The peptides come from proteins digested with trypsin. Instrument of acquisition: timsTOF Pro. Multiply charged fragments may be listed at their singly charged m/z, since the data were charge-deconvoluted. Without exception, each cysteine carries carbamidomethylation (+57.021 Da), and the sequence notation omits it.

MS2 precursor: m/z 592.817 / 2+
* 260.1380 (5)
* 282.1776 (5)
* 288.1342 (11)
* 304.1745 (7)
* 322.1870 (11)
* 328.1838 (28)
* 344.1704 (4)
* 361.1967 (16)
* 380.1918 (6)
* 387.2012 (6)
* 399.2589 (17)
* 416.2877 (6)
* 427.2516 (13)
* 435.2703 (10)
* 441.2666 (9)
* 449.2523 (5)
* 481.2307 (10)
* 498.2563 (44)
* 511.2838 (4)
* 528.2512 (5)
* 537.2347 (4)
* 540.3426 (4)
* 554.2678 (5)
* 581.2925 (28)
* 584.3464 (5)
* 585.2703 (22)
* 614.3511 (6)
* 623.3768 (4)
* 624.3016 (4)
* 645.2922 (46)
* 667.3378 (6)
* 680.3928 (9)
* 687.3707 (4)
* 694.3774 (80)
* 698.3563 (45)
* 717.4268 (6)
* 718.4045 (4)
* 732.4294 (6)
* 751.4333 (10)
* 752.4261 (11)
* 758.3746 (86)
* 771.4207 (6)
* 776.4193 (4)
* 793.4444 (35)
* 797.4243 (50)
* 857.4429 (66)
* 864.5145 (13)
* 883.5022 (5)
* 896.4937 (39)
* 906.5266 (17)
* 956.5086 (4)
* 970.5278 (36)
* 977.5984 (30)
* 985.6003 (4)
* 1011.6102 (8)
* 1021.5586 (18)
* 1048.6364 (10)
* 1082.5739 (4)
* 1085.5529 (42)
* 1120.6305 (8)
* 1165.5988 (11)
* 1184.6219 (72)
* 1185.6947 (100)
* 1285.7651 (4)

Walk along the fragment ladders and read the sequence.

The precursor appears at m/z 592.817 with charge 2+; its neutral mass is 1183.619 Da.

Starting from water plus a proton (19.018), the y series reads from the C-terminus:
y2 361.1967: +342.1789 = a gap that may be R + W (this step gives no order)
y3 498.2563: +137.0596 = H
y4 645.2922: +147.0359 = M(+15.99)
y5 758.3746: +113.0824 = L/I
y6 857.4429: +99.0683 = V
y7 970.5278: +113.0849 = L/I
y8 1085.5529: +115.0251 = D
Last y ion to whole peptide (MH+): 99.07 = V

The b ions, taken from the N-terminus, build up from a proton (1.007):
b? 328.1838: +327.1765 = residues left unassigned
b? 427.2516: +99.0678 = V
b? 540.3426: +113.0910 = L/I
b? 687.3707: +147.0281 = M(+15.99)
From the last b ion up to MH+ less water: 479.25 = residues left unassigned

Combined: VDLVLM[+15.9949]H[342.1789]. These steps give only the mass of each gap. Mass does not tell L from I, so L stands for either.

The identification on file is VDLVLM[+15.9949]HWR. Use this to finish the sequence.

Gap 342.1789 -> WR (342.180)
Peptide mass: 1183.617 Da (calculated).

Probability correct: 99%
Peak assignments:
758.3746	y(5)
694.3774	y(5)-CH4SO
1184.6219	precursor
857.4429	y(6)
645.2922	y(4)
498.2563	y(3)
1085.5529	y(8)
970.5278	y(7)
793.4444	y(6)-CH4SO
328.1838	b(3)
581.2925	y(4)-CH4SO
1021.5586	y(8)-CH4SO
399.2589	a(4)
906.5266	y(7)-CH4SO
361.1967	y(2)
427.2516	b(4)
481.2307	y(3)-NH3
441.2666	internal DLVL
687.3707	b(6)
344.1704	y(2)-NH3
540.3426	b(5)
623.3768	b(6)-CH4SO